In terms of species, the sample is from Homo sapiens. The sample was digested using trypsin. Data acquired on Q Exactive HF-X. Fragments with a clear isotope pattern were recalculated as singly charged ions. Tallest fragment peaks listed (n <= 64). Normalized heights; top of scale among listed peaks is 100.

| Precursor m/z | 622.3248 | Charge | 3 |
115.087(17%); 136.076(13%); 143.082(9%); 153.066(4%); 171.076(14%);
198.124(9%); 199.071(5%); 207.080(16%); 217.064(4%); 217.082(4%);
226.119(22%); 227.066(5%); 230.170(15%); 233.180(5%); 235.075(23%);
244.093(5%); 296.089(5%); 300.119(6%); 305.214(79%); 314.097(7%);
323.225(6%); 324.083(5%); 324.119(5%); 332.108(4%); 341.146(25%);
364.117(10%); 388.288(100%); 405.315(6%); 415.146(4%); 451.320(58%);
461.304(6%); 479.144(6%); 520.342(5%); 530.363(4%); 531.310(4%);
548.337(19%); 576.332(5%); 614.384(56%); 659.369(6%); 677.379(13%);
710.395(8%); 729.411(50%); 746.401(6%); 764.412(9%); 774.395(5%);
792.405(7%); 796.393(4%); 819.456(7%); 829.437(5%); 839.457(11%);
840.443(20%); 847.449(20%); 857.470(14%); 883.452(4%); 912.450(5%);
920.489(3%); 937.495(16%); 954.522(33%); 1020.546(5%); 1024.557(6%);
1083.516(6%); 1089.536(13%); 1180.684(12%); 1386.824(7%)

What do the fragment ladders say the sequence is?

The precursor appears at m/z 622.3248 with charge 3+; its neutral mass is 1863.953 Da.

y series from the C-terminal end, starting value H2O + H+ (19.018):
y1 451.320: +432.302 = K(+304.21)
y2 614.384: +163.064 = Y
y3 729.411: +115.027 = D
y4 857.470: +128.059 = Q
y5 954.522: +97.052 = P
y6 1386.824: +432.302 = K(+304.21)
MH+ exceeds the last y ion by 478.14, corresponding to residues not identified by this step

b series from the N-terminal end, starting value H+ (1.007):
b2 235.075: +234.068 = a gap (could be M(+15.99) + S, in either order)
b3 364.117: +129.042 = E
b4 479.144: +115.027 = D

These steps get as far as {234.068}EDK[TMTpro]PQDYK[TMTpro], leaving the gaps open.

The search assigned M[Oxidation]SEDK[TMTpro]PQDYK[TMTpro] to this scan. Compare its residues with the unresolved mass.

The gap of 234.068 is M[Oxidation]S, calculated 234.067.
Whole peptide: calculated 1863.953 Da, measured 1863.953.

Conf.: almost certain, 99%
Peak annotations: 136.076 imm Y, 171.076 b2-CH4SO, 207.080 a2, 217.064 b2-H2O, 235.075 b2, 300.119 b3-CH4SO, 305.214 cleaved tag, 314.097 internal-SED-H2O, 332.108 internal-SED, 341.146 internal-PQD, 364.117 b3, 415.146 b4-CH4SO, 451.320 y1, 479.144 b4, 614.384 y2, 659.369 internal-EDK[TMTpro]-H2O, 677.379 internal-EDK[TMTpro], 729.411 y3, 764.412 internal-SEDK[TMTpro], 839.457 y4-H2O, 840.443 y4-NH3, 847.449 b5-CH4SO, 857.470 y4, 937.495 y5-NH3, 954.522 y5, 1386.824 y6